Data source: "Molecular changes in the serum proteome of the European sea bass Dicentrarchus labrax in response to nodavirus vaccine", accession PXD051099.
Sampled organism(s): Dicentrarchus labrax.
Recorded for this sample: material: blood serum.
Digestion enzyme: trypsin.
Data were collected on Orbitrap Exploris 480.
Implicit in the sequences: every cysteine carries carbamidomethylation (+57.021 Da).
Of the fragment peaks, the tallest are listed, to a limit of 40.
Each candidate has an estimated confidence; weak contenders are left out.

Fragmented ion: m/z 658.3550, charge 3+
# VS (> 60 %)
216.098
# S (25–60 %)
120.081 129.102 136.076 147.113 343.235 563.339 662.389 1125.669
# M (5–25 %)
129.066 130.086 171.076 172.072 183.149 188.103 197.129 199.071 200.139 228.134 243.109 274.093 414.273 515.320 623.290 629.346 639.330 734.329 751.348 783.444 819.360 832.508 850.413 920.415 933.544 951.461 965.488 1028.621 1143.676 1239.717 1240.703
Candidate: not identified